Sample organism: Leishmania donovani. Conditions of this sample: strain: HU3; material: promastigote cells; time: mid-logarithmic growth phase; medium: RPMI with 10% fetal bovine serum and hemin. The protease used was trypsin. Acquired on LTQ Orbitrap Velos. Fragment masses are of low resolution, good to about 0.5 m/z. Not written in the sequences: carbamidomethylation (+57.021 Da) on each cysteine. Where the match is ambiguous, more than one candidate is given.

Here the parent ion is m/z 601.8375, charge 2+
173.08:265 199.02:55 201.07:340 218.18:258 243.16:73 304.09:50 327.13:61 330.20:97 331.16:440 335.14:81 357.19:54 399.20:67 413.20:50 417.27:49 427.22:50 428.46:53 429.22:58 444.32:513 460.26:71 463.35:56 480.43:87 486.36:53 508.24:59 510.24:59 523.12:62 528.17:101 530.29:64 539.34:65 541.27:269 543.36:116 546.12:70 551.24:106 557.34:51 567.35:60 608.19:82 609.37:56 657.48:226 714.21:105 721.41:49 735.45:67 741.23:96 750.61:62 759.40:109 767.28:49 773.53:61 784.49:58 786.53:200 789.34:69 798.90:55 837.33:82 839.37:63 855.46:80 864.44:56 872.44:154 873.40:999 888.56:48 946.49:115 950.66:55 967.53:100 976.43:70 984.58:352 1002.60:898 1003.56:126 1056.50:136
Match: SLESENVIIAK
Estimated confidence: 99%
PTMs: none | Formula: C52H91N13O19 | Calculated monoisotopic mass: 1201.6554 Da | Bonds covered: 9 of 10 | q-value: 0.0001 | Stretches of unproven order: S1-L2
Identified fragments: 173.08 a2 | 201.07 b2 | 218.18 y2 | 330.20 b3 | 331.16 y3 | 399.20 b4-H2O | 417.27 b4 | 427.22 y4-NH3 | 444.32 y4 | 528.17 b5-H2O | 543.36 y5 | 546.12 b5 | 657.48 y6 | 759.40 b7 | 786.53 y7 | 855.46 b8-NH3 or y8-H2O | 872.44 b8 | 873.40 y8 | 967.53 b9-H2O | 984.58 y9-H2O | 1002.60 y9 | 1003.56 y9 13C | 1056.50 b10